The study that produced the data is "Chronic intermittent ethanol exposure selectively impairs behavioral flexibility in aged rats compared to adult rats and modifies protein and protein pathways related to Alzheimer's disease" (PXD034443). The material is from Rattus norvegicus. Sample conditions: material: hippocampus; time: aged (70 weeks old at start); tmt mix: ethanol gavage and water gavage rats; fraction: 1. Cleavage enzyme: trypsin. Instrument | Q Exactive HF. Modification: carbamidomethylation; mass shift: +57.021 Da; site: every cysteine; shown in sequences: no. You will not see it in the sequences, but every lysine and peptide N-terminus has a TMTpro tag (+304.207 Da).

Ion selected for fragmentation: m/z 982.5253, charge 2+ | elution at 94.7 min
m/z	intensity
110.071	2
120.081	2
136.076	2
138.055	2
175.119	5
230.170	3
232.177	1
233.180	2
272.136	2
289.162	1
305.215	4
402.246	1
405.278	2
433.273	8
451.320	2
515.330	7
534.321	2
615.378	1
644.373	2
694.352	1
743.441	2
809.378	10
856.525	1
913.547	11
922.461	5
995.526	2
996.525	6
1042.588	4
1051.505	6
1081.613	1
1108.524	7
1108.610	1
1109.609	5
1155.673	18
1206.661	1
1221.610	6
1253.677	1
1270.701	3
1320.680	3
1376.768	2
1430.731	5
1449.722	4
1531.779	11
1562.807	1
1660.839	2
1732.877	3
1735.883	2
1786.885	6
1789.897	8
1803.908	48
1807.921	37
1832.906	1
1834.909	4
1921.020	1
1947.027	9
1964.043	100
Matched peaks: 175.119 y1, 289.162 y2, 402.246 y3, 515.330 y4, 644.373 y5, 743.441 y6, 856.525 y7, 913.547 y8, 1042.588 y9, 1155.673 y10, 1270.701 y11, 1430.731 y12, 1531.779 y13, 433.273 b1, 534.321 b2, 694.352 b3, 809.378 b4, 922.461 b5, 1051.505 b6, 1108.524 b7, 1221.610 b8, 1320.680 b9, 1449.722 b10, 1562.807 b11, 272.136 y2-NH3, 1253.677 y11-NH3, 405.278 a1, 1964.043 p, 305.215 tag ion
Potential peptides: {"QTCDIEGLVELLNR": 0.99}
Modified residues: only the fixed ones | Molecular formula: C77[13C]7H143N21[15N]2O28S | Calculated monoisotopic mass: 1963.0369 Da | Intensity explained: 60% | Cleavages seen: 13 of 13 | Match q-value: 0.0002 | Taxon: Rattus norvegicus | Measured neutral mass: 1963.036 Da